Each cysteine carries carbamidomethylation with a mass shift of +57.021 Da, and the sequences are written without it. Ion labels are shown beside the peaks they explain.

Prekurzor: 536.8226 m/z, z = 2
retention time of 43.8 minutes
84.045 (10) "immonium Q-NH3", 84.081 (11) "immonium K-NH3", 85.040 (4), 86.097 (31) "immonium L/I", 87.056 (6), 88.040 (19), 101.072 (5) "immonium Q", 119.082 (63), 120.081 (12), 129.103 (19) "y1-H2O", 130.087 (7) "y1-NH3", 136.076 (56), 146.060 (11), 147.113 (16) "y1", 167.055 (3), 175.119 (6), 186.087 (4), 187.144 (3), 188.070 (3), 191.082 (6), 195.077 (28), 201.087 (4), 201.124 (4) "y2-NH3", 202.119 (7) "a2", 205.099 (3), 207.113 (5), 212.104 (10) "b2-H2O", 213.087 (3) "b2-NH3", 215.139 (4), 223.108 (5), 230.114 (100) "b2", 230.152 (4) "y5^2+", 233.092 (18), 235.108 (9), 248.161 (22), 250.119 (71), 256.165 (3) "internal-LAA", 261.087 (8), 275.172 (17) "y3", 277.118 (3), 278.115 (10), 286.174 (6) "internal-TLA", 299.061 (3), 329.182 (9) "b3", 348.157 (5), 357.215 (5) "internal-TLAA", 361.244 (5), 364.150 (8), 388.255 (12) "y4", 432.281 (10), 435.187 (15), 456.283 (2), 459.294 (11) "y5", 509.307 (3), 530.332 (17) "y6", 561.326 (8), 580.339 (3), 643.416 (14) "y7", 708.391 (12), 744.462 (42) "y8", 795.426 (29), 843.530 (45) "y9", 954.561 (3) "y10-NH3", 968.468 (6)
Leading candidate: TQVTLAALGAK 0.99
Elemental formula: C47H85N13O15
Precursor mass error: +1.7 ppm
Explained intensity: 46%
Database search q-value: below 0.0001
Order not fixed by the main ion series: T1-Q2, G9-A10
Probable second peptide in the scan: NYSFEAITK/2 at m/z 536.77, with y2 (248.16), b2 (278.12), y3 (361.24), y4 (432.28), y5 (561.33), y6 (708.39), y7 (795.43)

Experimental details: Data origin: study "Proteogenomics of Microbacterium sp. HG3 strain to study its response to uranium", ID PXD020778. Sampled organism(s): Microbacterium sp. Experimental condition: strain: HG3. For digestion, trypsin was used. These spectra were measured on Q Exactive HF.